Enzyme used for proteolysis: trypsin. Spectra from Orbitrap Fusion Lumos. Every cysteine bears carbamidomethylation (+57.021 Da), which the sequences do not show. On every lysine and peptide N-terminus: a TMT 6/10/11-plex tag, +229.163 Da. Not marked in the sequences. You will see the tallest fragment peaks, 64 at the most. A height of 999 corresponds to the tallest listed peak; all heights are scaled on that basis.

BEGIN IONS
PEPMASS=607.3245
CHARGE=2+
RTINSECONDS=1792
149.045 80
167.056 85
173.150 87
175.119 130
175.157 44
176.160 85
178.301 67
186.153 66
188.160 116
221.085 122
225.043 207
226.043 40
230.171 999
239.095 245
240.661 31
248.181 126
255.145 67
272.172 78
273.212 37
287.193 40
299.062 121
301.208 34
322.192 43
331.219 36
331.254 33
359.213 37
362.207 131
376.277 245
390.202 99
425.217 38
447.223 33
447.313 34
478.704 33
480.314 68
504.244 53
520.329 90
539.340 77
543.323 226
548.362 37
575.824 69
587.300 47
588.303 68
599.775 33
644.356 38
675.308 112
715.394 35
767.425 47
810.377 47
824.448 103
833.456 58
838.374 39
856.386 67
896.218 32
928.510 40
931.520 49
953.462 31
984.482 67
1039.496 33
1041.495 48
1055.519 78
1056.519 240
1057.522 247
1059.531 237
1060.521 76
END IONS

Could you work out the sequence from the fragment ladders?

The precursor ion (m/z 607.3245, charge 2+) has a neutral mass of 1212.634 Da.

y series from the C-terminal end, starting value H2O + H+ (19.018):
y1 376.277: +357.259 = K(+229.16)
y2 539.340: +163.063 = Y
y 767.425: +228.085 = a mass that would fit M + P, or N + N
y 824.448: +57.023 = G
From the end of the y ladder to the whole peptide (MH+): 389.19 = C(+57.02) with the terminal +229.16

b ladder from the N-terminus, baseline proton = 1.007:
b1 390.202: +389.195 = C(+57.02) with the terminal +229.16
b2 447.223: +57.021 = G
b3 504.244: +57.021 = G
b5 675.308: +171.064 = a mass that would fit G + N
b6 838.374: +163.066 = Y
How far from the last b ion to MH+ minus water? 357.26 = K(+229.16)

From these steps alone: CGG{171.064}YK.

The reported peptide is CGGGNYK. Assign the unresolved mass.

The gap of 171.064 is GN, calculated 171.064.
Peptide mass: 1212.633 Da (calculated).

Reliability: confident
Peak annotations:
whole tag 230.171
y1 376.277
a1 362.207
b5 675.308
y6 824.448
b1 390.202
y2 539.340
b3 504.244
a6 810.377
y5 767.425
b6 838.374
b2 447.223